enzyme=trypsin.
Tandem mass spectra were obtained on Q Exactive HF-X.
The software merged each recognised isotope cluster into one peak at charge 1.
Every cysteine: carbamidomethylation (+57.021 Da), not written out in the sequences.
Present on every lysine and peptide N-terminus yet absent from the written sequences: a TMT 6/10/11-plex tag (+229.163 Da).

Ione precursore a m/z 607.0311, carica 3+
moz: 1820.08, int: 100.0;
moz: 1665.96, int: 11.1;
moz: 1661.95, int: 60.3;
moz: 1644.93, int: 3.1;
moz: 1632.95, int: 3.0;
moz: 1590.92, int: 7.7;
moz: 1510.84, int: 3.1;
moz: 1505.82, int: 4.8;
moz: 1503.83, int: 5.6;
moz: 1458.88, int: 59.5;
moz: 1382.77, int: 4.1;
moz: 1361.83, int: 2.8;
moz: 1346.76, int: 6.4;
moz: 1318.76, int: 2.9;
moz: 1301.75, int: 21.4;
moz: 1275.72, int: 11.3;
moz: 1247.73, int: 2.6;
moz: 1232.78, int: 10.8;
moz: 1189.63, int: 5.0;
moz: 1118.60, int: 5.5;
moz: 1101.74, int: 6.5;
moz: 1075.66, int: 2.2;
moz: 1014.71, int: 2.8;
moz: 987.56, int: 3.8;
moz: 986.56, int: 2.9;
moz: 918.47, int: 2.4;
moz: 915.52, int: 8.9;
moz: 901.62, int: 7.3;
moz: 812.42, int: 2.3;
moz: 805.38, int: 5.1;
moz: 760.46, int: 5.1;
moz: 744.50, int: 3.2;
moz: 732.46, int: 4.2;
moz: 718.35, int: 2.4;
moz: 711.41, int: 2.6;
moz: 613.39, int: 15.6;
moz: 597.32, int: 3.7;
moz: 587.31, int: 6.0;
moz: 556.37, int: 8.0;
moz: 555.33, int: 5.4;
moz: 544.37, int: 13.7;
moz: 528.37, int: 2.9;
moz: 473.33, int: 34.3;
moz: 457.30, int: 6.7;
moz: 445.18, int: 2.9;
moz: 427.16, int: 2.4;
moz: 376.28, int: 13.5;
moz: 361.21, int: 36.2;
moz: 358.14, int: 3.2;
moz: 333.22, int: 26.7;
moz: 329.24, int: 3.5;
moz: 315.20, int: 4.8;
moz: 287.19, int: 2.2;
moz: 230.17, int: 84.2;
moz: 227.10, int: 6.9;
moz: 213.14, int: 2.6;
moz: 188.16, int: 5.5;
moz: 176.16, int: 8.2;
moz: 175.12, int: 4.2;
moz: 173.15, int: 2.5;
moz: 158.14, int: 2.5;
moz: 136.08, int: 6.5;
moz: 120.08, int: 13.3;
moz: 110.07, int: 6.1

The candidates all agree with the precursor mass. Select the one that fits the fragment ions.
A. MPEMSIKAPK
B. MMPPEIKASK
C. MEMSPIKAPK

MPEMSIKAPK, candidate A. Matched b and y ions by option: 16 for A, 3 for B and 11 for C.

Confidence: almost certain
Identified fragments:
376.28  y1+
473.33  y2+
544.37  y3+
901.62  y4+
1014.71  y5+
1101.74  y6+
1232.78  y7+
1361.83  y8+
1458.88  y9+
361.21  b1+
587.31  b3+
718.35  b4+
805.38  b5+
918.47  b6+
1275.72  b7+
1346.76  b8+
333.22  a1+
1247.73  a7+
1318.76  a8+
358.14  internal PEM
445.18  internal PEMS
915.52  internal PEMSIK
230.17  tag ion